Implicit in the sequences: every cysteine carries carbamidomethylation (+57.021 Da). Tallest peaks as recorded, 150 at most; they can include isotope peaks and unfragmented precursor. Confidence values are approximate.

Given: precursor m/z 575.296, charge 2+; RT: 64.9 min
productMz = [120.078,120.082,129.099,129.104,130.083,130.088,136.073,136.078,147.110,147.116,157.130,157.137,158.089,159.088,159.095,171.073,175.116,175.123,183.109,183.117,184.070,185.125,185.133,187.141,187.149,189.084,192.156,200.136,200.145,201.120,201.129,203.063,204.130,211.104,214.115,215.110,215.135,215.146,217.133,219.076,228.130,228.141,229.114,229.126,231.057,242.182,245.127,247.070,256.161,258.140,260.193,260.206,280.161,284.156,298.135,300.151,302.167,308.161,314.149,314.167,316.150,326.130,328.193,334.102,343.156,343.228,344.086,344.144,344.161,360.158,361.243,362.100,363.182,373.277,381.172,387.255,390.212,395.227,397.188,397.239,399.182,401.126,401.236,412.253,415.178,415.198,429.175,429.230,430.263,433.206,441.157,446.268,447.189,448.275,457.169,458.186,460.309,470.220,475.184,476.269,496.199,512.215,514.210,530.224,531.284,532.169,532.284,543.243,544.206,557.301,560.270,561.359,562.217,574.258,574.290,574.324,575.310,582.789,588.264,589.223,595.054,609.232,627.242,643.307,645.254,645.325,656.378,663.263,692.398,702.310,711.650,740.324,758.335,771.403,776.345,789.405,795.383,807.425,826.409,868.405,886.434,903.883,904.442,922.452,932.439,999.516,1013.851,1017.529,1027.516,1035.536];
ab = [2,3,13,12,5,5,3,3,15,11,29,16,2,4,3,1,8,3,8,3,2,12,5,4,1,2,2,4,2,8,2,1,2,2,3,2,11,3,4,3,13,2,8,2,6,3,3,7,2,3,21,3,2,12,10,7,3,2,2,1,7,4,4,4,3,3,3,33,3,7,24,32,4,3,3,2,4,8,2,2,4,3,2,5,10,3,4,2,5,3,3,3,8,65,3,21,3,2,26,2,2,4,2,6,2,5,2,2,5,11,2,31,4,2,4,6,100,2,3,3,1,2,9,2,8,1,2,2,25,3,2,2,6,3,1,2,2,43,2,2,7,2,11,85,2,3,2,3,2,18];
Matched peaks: y_1 (147.110) | y_2 (260.193) | y_3 (361.243) | y_4 (448.275) | y_5 (561.359) | y_6 (692.398) | y_7 (807.425) | y_8 (922.452) | y_9 (1035.536) | b_2 (228.130) | b_3 (343.156) | b_4 (458.186) | b_5 (589.223) | b_6 (702.310) | y_1-NH3 (130.088) | y_4-H2O (430.263) | y_8-H2O (904.442) | y_9-H2O (1017.529) | a_2 (200.136) | LDD internal (344.144) | DMI internal (360.158) | DDM internal (362.100) | DMIS internal (447.189) | LDDM internal (475.184)
Best candidate: [+43.0058]-ALDDMISTLK
Conf.: 0.99
Not ruled out: n/a
Formula: C48H84N12O18S
Monoisotopic mass: 1148.5747 Da
Cleavages seen: 9 of 9
From protein: T-complex protein 1 subunit gamma (CCT3, P49368)
Location: 129-138
Taxon: Homo sapiens
Precursor neutral mass: 1148.577 Da

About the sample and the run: Sample organism: Homo sapiens. Experimental condition: clinical group: histologically normal; time: fetal; material: testis; extract: basic reversed-phase peptide fractionation; method: basic reversed-phase fractionation, LTQ Orbitrap Elite; fraction: 10. Proteins were proteolysed with trypsin. The method of fragmentation was HCD.